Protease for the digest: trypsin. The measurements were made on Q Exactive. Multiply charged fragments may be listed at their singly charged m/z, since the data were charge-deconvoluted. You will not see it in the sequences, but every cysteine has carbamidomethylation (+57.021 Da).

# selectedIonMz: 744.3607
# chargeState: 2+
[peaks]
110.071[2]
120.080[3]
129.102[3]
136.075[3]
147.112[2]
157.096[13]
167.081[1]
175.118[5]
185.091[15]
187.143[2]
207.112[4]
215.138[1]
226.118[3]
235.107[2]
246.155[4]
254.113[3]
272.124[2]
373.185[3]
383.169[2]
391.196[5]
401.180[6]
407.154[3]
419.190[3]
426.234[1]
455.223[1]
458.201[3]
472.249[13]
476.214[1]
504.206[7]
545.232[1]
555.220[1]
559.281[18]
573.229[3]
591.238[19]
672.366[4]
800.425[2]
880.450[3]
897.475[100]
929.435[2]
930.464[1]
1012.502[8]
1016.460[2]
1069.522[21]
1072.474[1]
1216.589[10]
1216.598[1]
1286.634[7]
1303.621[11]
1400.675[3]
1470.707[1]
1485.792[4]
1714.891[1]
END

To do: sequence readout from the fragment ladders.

From precursor m/z 744.3607 and charge 2+, the neutral mass comes to 1486.707 Da.

y series, C-terminal residue first, counted from water plus a proton (19.018):
y1 175.118: +156.100 = R
y2 246.155: +71.037 = A
y4 472.249: +226.094 = possibly E + P (order not shown)
y5 559.281: +87.032 = S
y6 672.366: +113.085 = L/I
y7 800.425: +128.059 = Q
y8 897.475: +97.050 = P
y9 1012.502: +115.027 = D
y10 1069.522: +57.020 = G
y11 1216.598: +147.076 = F
y12 1303.621: +87.023 = S
y13 1400.675: +97.054 = P
Gap from the last y ion to MH+: 87.04 = S

We read the b series from the N-terminus, starting from a proton (1.007):
b2 185.091: +184.084 = possibly P + S (order not shown)
b3 272.124: +87.033 = S
b4 419.190: +147.066 = F
b5 476.214: +57.024 = G
b6 591.238: +115.024 = D
b(n) 929.435: +338.197 = residues left unassigned
b(n) 1016.460: +87.025 = S

The steps fix SPSFGDPQLS(226.094 Da)AR, where a mass stands for residues that they leave open. L is written for L/I.

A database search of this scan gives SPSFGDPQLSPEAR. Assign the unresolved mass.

226.094: PE, 226.095 by calculation
The whole peptide comes to 1486.705 Da, against 1486.707 measured.

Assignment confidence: 0.99
Interpreted peaks: 120.080 (imm(F)), 157.096 (a2), 167.081 (b2-H2O), 175.118 (y1), 185.091 (b2), 207.112 (internal SF-CO), 226.118 (internal PQ), 235.107 (internal SF), 246.155 (y2), 254.113 (b3-H2O), 272.124 (b3), 391.196 (a4), 401.180 (b4-H2O), 407.154 (internal SFGD), 419.190 (b4), 426.234 (internal PQLS), 455.223 (y4-NH3), 458.201 (b5-H2O), 472.249 (y4), 476.214 (b5), 504.206 (internal PSFGD), 559.281 (y5), 573.229 (b6-H2O), 591.238 (b6), 672.366 (y6), 800.425 (y7), 880.450 (y8-NH3), 897.475 (y8), 929.435 (b9), 1012.502 (y9), 1016.460 (b10), 1069.522 (y10), 1216.598 (y11), 1303.621 (y12), 1400.675 (y13)